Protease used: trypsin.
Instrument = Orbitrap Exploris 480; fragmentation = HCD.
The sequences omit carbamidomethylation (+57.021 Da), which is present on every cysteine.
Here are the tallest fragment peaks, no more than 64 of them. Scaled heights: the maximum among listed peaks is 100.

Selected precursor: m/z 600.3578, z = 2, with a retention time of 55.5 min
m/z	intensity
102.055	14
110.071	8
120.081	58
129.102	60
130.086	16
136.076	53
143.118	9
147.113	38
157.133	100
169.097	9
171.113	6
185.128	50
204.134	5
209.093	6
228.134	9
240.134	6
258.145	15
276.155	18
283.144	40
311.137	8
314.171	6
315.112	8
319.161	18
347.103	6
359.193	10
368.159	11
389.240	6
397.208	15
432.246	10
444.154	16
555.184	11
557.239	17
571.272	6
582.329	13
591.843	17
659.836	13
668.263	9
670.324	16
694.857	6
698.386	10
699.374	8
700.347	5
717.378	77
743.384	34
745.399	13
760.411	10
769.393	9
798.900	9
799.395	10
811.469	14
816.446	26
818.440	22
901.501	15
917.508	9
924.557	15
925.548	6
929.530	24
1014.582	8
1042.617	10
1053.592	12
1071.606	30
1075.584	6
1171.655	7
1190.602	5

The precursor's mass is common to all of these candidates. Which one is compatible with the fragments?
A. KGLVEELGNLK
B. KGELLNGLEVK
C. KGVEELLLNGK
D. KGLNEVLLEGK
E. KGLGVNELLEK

E
b and y ions matched in the spectrum: 5 for A, 4 for B, 5 for C, 6 for D and 10 for E.

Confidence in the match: very likely
Annotated peaks: 147.113 [y1] | 276.155 [y2] | 389.240 [y3] | 901.501 [y8] | 1014.582 [y9] | 1071.606 [y10] | 698.386 [b7] | 811.469 [b8] | 924.557 [b9] | 1053.592 [b10] | 129.102 [y1-H2O] | 130.086 [y1-NH3] | 258.145 [y2-H2O] | 169.097 [b2-NH3] | 591.843 [p-NH3^2] | 228.134 [GLG internal] | 102.055 [imm. E]
Likely interfering peptide: AIEPGCEIIVPSKEEK, 3+, precursor 600.31. Ions: 185.128 [b2] | 314.171 [b3] | 717.378 [y6] | 816.446 [y7] | 929.530 [y8] | 1042.617 [y9] | 1171.655 [y10]